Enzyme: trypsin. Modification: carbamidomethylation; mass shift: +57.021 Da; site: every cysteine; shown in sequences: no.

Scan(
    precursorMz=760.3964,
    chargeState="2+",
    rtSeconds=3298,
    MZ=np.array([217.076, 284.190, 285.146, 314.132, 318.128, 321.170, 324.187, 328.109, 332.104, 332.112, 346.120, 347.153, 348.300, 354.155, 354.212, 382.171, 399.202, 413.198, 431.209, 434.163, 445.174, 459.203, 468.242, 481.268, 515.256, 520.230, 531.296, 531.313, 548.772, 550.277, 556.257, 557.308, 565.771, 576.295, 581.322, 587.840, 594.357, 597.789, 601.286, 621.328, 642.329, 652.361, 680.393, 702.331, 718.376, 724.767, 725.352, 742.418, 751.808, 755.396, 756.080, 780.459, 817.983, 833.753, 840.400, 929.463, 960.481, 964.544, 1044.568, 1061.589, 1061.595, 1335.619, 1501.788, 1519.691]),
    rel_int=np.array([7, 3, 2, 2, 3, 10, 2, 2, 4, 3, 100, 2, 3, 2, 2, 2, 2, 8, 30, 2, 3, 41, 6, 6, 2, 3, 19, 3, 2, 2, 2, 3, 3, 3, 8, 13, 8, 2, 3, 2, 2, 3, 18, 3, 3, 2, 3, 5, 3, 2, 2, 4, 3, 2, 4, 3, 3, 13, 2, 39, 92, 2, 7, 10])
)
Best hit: SEEIPGQVVLFSSK, probability 0.99
Intensity explained: 68%; Residues whose order the peaks leave open: S1-E2, G6-V8, S12-K14
Peaks accounted for: [(321.17, "y(3)"), (468.24, "y(4)"), (581.32, "y(5)"), (680.39, "y(6)"), (964.54, "y(9)"), (1061.60, "y(10)"), (531.30, "y(10)(2+)"), (587.84, "y(11)(2+)"), (652.36, "y(12)(2+)"), (217.08, "b(2)"), (346.12, "b(3)"), (459.20, "b(4)"), (556.26, "b(5)"), (840.40, "b(8)"), (1044.57, "y(10)-NH3"), (328.11, "b(3)-H2O"), (318.13, "a(3)"), (431.21, "a(4)"), (594.36, "int PGQVVL")]